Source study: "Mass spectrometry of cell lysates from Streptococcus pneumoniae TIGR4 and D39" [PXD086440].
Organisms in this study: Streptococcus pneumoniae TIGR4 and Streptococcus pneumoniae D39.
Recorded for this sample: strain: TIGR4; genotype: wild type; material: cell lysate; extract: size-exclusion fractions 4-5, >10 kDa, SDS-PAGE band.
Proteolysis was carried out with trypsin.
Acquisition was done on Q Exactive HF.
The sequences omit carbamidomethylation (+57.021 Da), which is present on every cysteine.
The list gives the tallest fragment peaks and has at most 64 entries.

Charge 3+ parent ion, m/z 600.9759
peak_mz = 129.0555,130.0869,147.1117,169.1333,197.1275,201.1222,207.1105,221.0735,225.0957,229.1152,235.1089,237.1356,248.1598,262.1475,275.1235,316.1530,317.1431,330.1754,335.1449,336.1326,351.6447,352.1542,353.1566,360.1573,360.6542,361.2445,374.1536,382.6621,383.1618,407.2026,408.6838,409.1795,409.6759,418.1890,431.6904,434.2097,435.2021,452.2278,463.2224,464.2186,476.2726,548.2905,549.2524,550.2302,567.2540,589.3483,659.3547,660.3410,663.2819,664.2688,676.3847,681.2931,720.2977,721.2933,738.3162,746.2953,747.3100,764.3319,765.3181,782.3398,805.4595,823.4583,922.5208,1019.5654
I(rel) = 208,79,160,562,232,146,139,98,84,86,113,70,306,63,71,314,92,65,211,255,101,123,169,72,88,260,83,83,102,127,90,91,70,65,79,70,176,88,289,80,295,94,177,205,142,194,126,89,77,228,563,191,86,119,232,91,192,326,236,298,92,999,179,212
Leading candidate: QSHVDNTPVFSLDLTK
Est. probability: 99%
Runners-up: none
Theoretical neutral mass: 1799.9054 Da
Error: +0.3 ppm
Bond coverage: 13 of 15
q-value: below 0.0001
Source protein: Aminopeptidase (pepC, A0A0H2ZR44)
Measured neutral mass: 1799.906 Da
Peak identities:
m/z 130.0869: y1-17
m/z 147.1117: y1
m/z 169.1333: int. PV-28
m/z 197.1275: int. PV
m/z 201.1222: int. SL
m/z 207.1105: int. FS-28
m/z 225.0957: int. SH
m/z 235.1089: int. FS
m/z 237.1356: int. HV
m/z 248.1598: y2
m/z 275.1235: b5-18^2+
m/z 335.1449: b3-18
m/z 336.1326: b3-17
m/z 353.1566: b3
m/z 361.2445: y3
m/z 382.6621: b7-18^2+
m/z 383.1618: b7-17^2+
m/z 431.6904: b8-17^2+
m/z 434.2097: b4-18
m/z 435.2021: b4-17
m/z 452.2278: b4
m/z 476.2726: y4
m/z 549.2524: b5-18
m/z 550.2302: b5-17
m/z 567.2540: b5
m/z 589.3483: y5
m/z 659.3547: y6-17
m/z 663.2819: b6-18
m/z 664.2688: b6-17
m/z 676.3847: y6
m/z 681.2931: b6
m/z 764.3319: b7-18
m/z 765.3181: b7-17
m/z 782.3398: b7
m/z 805.4595: y7-18
m/z 823.4583: y7
m/z 922.5208: y8
m/z 1019.5654: y9